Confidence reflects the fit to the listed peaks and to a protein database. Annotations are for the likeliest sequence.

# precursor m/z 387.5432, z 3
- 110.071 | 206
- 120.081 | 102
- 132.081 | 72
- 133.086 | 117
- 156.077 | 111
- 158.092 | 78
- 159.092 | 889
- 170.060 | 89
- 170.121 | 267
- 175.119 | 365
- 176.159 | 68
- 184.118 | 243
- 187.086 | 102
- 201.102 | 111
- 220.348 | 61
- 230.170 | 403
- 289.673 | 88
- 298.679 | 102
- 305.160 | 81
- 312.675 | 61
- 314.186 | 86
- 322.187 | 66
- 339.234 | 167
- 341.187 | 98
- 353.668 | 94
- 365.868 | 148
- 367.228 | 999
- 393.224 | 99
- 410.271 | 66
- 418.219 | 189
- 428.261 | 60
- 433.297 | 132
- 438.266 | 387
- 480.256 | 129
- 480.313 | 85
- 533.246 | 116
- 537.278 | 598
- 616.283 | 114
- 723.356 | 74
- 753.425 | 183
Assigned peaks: {"175.119": "y1", "322.187": "y2", "393.224": "y3", "480.256": "y4", "537.278": "y5", "723.356": "y6", "367.228": "b1", "184.118": "b1++", "438.266": "b2", "312.675": "b3++", "341.187": "b4++", "158.092": "y1-NH3", "305.160": "y2-NH3", "353.668": "y6-NH3++", "339.234": "a1", "410.271": "a2", "110.071": "Imm-H", "120.081": "Imm-F", "159.092": "Imm-W", "230.170": "cleaved tag"}
Candidates:
  [TMT6plex]-HAWGSAFR, firm
Mods: a TMT 6/10/11-plex tag on the N-terminus
Theoretical neutral mass: 1159.6090 Da
Precursor error: -1.0 ppm
Intensity explained: 69%
Bond coverage: 7 of 7
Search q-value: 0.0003
Measured neutral mass: 1159.608 Da
Specificity: one end was not made by the enzyme

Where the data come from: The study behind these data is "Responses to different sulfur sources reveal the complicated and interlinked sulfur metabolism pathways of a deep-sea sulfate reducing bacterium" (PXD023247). Organism: Oceanidesulfovibrio marinus. Sample details: run type: fraction series; strain: CS1; material: cells. Enzyme: trypsin. Data were collected with HCD fragmentation on Q Exactive Plus.